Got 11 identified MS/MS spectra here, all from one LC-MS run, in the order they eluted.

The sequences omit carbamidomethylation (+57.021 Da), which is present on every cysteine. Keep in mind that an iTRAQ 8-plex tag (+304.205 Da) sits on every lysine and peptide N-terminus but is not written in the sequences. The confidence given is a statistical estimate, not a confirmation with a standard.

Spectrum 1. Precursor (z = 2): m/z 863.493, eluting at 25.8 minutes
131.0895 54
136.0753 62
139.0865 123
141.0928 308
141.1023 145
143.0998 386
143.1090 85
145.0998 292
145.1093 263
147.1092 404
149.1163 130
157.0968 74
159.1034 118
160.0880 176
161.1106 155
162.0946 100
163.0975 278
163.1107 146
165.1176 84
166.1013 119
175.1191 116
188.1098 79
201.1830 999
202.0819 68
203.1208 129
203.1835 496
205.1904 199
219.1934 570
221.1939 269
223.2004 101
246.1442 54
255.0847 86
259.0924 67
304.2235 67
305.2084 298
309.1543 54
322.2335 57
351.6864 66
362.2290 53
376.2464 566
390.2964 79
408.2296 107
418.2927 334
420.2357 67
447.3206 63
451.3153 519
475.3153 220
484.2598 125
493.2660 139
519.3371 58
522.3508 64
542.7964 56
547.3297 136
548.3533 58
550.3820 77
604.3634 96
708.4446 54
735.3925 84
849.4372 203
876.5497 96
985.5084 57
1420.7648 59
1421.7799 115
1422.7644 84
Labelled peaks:
mz,ion
451.3153,y1+
550.3820,y2+
708.4446,y4+
876.5497,y6+
418.2927,b1+
547.3297,b2+
604.3634,b3+
735.3925,b4+
849.4372,b5+
390.2964,a1+
519.3371,a2+
305.2084,cleaved tag
Candidate: LEGMNPAASVK picked at isotope +1
Est. probability: 0.99
Share of listed intensity explained: 19%
Bond coverage: 8 of 10
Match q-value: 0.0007

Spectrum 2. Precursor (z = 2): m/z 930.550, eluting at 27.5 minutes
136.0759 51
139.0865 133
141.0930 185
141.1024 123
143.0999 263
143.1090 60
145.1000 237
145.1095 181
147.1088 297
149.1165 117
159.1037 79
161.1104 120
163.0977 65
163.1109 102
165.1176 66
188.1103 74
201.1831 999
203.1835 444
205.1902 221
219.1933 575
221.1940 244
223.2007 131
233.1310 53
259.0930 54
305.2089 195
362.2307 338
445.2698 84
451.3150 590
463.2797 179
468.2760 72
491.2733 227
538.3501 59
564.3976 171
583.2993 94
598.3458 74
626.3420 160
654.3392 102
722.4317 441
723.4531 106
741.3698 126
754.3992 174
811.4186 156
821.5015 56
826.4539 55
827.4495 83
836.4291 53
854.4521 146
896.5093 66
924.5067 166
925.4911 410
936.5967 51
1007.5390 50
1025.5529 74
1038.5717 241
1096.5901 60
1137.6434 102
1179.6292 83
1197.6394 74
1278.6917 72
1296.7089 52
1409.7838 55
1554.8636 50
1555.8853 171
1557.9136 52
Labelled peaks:
mz,ion
451.3150,y1+
538.3501,y2+
722.4317,y4+
821.5015,y5+
362.2307,b1+
491.2733,b2+
654.3392,b3+
741.3698,b4+
854.4521,b5+
925.4911,b6+
1038.5717,b7+
1137.6434,b8+
463.2797,a2+
626.3420,a3+
826.4539,a5+
136.0759,immonium Y
305.2089,cleaved tag
Candidate: GEYSLALVPSSK picked at isotope +1
Est. probability: 0.90
Share of listed intensity explained: 33%
Bond coverage: 10 of 11
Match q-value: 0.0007

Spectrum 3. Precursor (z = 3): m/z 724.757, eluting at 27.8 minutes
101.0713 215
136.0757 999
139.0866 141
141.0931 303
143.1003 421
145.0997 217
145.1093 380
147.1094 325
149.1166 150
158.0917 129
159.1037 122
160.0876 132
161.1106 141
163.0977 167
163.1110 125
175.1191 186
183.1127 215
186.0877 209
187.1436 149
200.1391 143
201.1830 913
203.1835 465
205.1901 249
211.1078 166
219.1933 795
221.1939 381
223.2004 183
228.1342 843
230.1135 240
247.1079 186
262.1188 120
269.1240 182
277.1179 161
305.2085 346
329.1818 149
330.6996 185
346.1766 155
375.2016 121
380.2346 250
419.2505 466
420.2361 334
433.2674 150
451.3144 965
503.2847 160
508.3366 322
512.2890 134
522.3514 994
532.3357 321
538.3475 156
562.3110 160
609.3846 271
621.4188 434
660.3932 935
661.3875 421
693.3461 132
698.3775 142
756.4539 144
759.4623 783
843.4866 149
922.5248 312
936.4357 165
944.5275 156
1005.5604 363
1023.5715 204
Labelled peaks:
mz,ion
451.3144,y1+
522.3514,y2+
621.4188,y3+
419.2505,b1+
532.3357,b2+
660.3932,b3+
759.4623,b4+
922.5248,b5+
1023.5715,b6+
1005.5604,b6-H2O+
329.1818,int(TIN)
101.0713,immonium Q
136.0757,immonium Y
305.2085,cleaved tag
Candidate: NLQVYTINATQVAK picked at isotope +1
Est. probability: 0.85
Lower-ranked matches: NLQVYTIN[Deamidated]ATQVAK - 0.10
Share of listed intensity explained: 38%
Bond coverage: 9 of 13
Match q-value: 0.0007

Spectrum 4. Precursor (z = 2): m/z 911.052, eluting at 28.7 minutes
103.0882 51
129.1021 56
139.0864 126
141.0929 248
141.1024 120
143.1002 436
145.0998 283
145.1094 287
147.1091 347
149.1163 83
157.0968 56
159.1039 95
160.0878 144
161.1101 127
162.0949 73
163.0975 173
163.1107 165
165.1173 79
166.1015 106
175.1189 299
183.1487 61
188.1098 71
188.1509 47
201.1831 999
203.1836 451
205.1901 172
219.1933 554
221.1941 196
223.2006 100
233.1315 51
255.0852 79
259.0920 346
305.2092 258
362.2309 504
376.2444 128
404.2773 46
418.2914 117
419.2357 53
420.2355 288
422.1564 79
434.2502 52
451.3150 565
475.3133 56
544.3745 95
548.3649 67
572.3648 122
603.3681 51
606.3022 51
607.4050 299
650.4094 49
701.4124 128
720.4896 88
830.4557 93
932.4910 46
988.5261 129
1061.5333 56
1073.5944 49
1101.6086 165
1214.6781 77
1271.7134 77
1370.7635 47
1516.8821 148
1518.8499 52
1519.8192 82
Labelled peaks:
mz,ion
451.3150,y1+
607.4050,y3+
720.4896,y4+
362.2309,b1+
572.3648,b3+
701.4124,b4+
830.4557,b5+
988.5261,b7+
1101.6086,b8+
1214.6781,b9+
1271.7134,b10+
1370.7635,b11+
544.3745,a3+
305.2092,cleaved tag
Candidate: GPIEQ[Deamidated]TGLIGVK
Est. probability: 0.99
Share of listed intensity explained: 25%
Bond coverage: 9 of 11
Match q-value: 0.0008

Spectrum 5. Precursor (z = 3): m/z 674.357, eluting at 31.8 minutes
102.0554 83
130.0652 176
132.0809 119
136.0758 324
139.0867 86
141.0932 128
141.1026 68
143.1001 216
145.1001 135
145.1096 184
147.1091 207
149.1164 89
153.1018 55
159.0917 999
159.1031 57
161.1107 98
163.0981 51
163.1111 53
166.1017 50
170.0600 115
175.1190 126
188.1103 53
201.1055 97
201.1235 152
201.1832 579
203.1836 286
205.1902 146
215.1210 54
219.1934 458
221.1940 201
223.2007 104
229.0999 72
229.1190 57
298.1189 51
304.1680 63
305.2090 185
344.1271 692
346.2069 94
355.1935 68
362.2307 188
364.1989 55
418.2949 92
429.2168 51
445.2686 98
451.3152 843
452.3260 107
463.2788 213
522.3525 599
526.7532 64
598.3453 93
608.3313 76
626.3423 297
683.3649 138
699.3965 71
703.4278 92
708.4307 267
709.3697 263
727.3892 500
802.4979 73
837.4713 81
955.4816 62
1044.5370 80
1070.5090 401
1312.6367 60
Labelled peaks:
mz,ion
451.3152,y1+
522.3525,y2+
708.4307,y3+
837.4713,y4+
362.2307,b1+
463.2788,b2+
626.3423,b3+
727.3892,b4+
955.4816,b6+
1070.5090,b7+
1312.6367,b9+
346.2069,y3-NH3++
445.2686,b2-H2O+
608.3313,b3-H2O+
598.3453,a3+
699.3965,a4+
201.1055,int(PM-CO)
201.1235,int(DI-CO)
229.0999,int(PM)
229.1190,int(DI)
344.1271,int(PMD)
102.0554,immonium E
136.0758,immonium Y
159.0917,immonium W
305.2090,cleaved tag
Candidate: GTYTPMDIEWAK picked at isotope +1
Est. probability: 0.99
Share of listed intensity explained: 56%
Bond coverage: 10 of 11
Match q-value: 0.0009

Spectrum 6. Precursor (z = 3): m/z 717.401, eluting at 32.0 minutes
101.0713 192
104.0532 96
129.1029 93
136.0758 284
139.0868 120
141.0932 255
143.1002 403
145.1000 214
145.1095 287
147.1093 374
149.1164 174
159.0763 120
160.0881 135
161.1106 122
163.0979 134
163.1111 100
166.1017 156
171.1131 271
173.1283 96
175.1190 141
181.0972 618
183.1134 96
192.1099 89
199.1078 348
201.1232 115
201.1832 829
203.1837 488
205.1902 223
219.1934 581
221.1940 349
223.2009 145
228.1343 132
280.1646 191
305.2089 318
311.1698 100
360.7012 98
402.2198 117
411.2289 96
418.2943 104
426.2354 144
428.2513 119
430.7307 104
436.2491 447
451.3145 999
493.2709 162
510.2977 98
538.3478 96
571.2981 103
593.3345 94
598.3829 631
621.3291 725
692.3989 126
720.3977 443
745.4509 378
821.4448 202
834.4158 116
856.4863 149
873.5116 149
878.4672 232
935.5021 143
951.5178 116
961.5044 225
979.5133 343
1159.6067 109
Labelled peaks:
mz,ion
451.3145,y1+
598.3829,y2+
745.4509,y3+
873.5116,y4+
436.2491,b1+
493.2709,b2+
621.3291,b3+
720.3977,b4+
821.4448,b5+
878.4672,b6+
979.5133,b7+
856.4863,y4-NH3+
961.5044,b7-H2O+
1159.6067,b9-H2O+
593.3345,a3+
692.3989,a4+
951.5178,a7+
426.2354,int(PTVQ)
101.0713,immonium Q
104.0532,immonium M
305.2089,cleaved tag
Candidate: MGQVTGTPTVQFFK picked at isotope +1
Est. probability: 0.99
Share of listed intensity explained: 41%
Bond coverage: 11 of 13
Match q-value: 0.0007

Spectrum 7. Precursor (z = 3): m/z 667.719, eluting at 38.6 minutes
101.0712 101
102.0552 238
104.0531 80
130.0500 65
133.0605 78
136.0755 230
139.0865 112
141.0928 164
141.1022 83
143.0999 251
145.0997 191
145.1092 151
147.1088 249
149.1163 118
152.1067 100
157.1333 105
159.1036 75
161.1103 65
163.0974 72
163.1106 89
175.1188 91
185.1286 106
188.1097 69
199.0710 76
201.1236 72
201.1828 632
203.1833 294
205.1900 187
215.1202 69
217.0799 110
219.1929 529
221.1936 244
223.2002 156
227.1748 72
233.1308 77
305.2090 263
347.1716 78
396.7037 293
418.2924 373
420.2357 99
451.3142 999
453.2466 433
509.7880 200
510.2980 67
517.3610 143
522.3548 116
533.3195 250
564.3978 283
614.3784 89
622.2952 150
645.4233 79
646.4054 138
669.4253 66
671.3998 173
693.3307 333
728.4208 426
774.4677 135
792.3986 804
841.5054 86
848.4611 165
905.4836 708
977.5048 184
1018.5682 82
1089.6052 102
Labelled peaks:
mz,ion
451.3142,y1+
614.3784,y2+
671.3998,y3+
728.4208,y4+
841.5054,y5+
420.2357,b1+
622.2952,b3+
693.3307,b4+
792.3986,b5+
905.4836,b6+
1018.5682,b7+
1089.6052,b8+
136.0755,immonium Y
305.2090,cleaved tag
Candidate: N[Deamidated]SDAVLLAAIGGYK
Est. probability: 0.99
Share of listed intensity explained: 36%
Bond coverage: 12 of 13
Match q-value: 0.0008

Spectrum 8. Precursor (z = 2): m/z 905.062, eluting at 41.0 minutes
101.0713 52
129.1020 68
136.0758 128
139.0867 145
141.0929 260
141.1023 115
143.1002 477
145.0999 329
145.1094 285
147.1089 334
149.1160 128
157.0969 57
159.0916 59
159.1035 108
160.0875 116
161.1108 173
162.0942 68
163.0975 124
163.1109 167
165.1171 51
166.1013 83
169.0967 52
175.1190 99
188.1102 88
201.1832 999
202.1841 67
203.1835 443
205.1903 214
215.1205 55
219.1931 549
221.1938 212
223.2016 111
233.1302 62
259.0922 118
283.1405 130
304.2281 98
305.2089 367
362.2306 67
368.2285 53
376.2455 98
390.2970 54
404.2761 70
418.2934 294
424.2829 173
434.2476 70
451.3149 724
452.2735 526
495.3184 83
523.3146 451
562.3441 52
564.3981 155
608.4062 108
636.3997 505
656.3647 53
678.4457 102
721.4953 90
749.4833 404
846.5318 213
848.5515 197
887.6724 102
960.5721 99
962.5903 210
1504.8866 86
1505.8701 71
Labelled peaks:
mz,ion
451.3149,y1+
564.3981,y2+
678.4457,y3+
846.5318,y5+
960.5721,y6+
452.2735,b1+
523.3146,b2+
636.3997,b3+
749.4833,b4+
848.5515,b5+
962.5903,b6+
424.2829,a1+
495.3184,a2+
608.4062,a3+
283.1405,int(NPA)
305.2089,cleaved tag
Candidate: FALLVNPANIK picked at isotope +1
Est. probability: 0.99
Share of listed intensity explained: 37%
Bond coverage: 9 of 10
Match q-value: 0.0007

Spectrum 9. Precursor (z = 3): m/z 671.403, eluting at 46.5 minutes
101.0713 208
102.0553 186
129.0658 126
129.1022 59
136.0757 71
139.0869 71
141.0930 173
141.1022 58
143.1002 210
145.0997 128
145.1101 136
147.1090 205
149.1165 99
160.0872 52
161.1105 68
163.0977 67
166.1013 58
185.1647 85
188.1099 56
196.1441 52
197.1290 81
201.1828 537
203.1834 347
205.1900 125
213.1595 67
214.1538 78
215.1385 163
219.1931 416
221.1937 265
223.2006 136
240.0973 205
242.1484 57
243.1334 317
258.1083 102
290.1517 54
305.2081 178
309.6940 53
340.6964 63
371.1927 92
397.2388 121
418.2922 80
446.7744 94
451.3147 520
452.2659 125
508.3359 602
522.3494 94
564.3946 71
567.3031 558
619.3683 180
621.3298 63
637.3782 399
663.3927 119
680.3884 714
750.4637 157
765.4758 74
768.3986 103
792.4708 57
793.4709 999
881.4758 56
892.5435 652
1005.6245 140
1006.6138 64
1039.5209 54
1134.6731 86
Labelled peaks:
mz,ion
451.3147,y1+
508.3359,y2+
637.3782,y3+
750.4637,y4+
567.3031,b2+
680.3884,b3+
793.4709,b4+
892.5435,b5+
1005.6245,b6+
1134.6731,b7+
619.3683,y3-H2O+
765.4758,a4+
185.1647,int(LV-CO)
213.1595,int(LV)
214.1538,int(QI-CO)
215.1385,int(LE-CO)
240.0973,int(EQ-H2O)
242.1484,int(QI)
243.1334,int(LE)
258.1083,int(EQ)
371.1927,int(LEQ)
101.0713,immonium Q
102.0553,immonium E
305.2081,cleaved tag
Candidate: FDLLVLEQIQ[Deamidated]GK
Est. probability: 0.99
Share of listed intensity explained: 58%
Bond coverage: 10 of 11
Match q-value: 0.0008

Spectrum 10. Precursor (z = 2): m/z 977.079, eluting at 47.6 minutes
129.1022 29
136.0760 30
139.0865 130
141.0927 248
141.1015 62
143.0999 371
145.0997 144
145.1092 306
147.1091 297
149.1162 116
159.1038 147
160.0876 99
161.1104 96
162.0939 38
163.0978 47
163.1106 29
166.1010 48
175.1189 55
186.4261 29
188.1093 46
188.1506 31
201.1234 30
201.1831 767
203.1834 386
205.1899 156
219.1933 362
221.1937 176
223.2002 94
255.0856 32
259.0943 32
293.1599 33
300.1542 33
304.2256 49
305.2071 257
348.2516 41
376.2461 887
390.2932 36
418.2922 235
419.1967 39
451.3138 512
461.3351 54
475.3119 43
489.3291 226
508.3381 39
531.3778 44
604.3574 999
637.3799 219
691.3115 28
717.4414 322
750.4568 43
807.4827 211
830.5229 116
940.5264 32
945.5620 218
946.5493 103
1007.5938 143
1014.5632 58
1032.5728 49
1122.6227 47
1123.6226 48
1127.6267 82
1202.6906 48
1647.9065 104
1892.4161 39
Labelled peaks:
mz,ion
451.3138,y1+
637.3799,y3+
750.4568,y4+
807.4827,y5+
1007.5938,y7+
1122.6227,y8+
376.2461,b1+
489.3291,b2+
604.3574,b3+
717.4414,b4+
830.5229,b5+
945.5620,b6+
1032.5728,b7+
1202.6906,b9+
1014.5632,b7-H2O+
348.2516,a1+
461.3351,a2+
201.1234,int(SI)
300.1542,int(LGE)
1123.6226,y8+ isotope
Candidate: ALDILDSIGLGEK picked at isotope +1
Est. probability: 0.99
Share of listed intensity explained: 44%
Bond coverage: 11 of 12
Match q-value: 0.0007

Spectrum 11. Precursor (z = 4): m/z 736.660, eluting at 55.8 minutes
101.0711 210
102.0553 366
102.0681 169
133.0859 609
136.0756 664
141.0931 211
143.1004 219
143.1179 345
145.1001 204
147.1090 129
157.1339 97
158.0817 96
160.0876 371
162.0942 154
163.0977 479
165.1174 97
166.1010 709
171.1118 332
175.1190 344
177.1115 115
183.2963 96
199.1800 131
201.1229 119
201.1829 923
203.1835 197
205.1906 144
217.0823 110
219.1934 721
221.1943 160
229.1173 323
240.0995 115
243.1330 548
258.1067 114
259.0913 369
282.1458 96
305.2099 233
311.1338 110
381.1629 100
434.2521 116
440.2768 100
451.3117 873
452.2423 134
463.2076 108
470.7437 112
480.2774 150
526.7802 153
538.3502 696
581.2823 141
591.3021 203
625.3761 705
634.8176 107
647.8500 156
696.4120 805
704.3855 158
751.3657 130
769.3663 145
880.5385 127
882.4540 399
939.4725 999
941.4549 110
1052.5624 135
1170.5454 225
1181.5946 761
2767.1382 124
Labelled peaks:
mz,ion
451.3117,y1+
538.3502,y2+
625.3761,y3+
696.4120,y4+
880.5385,y6+
452.2423,b1+
581.2823,b2+
769.3663,b4+
882.4540,b5+
939.4725,b6+
1052.5624,b7+
1181.5946,b8+
751.3657,b4-H2O+
101.0711,immonium Q
102.0553,immonium E
305.2099,cleaved tag
Candidate: M[Oxidation]ESTLGLEIIEVVEQAAIASSK picked at isotope +1
Est. probability: 0.98
Share of listed intensity explained: 37%
Bond coverage: 12 of 21
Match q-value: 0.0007

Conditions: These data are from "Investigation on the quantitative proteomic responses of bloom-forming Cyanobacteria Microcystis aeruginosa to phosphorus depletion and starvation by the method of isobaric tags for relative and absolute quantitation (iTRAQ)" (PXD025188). Organism(s): Microcystis aeruginosa. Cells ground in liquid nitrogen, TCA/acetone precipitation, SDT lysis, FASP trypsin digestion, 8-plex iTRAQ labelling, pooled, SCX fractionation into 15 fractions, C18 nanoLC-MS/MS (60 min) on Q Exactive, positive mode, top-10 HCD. The sample: strain: FACHB-905; material: cells; medium: BG-11 with varied phosphorus; time: 7 days; mixed conditions: phosphorus 5.4 mg/L (2 replicates), 0.054 mg/L (3 replicates), 0 mg/L (3 replicates); fraction: SCX fraction 5. Digestion of the proteins employed trypsin. These are HCD spectra acquired on Q Exactive HF.